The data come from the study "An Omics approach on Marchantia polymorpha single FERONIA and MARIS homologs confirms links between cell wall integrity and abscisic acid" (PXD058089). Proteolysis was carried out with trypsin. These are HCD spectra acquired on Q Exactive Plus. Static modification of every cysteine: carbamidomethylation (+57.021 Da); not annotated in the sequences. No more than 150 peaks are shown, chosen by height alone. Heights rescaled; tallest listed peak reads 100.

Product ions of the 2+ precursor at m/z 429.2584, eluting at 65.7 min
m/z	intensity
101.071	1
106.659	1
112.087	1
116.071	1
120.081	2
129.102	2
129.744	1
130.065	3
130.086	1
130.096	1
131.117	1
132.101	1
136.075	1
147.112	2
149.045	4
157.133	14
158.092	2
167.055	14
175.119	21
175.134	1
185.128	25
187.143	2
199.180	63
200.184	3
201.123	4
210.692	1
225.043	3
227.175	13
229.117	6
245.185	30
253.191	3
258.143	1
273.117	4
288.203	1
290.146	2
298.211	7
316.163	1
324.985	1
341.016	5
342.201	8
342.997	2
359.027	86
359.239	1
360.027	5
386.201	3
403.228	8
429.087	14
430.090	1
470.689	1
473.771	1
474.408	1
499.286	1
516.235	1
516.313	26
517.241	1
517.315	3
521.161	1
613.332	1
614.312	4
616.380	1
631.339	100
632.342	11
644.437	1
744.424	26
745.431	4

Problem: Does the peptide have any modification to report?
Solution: No modification to report.

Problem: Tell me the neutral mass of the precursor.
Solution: Using (m/z − 1.00728) × 2, the mass is 856.502 Da.

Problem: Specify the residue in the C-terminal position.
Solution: R, arginine.

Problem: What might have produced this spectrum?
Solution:
  IIDLIDR - 99%

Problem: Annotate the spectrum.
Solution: y1 175.119, y2 290.146, y3 403.228, y4 516.313, y5 631.339, y6 744.424, b2 227.175, b3 342.201, y1-NH3 158.092, y2-NH3 273.117, y3-NH3 386.201, y4-NH3 499.286, y5-H2O 613.332, y5-NH3 614.312, a2 199.180, internal ID-CO 201.123, internal ID 229.117, imm R-NH3 112.087, a2 13C 200.184, y4 13C 517.315, y5 13C 632.342, y6 13C 745.431

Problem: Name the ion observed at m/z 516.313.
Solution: For m/z 516.313, the assignment is y4: the last 4 residues (LIDR), charge 1+.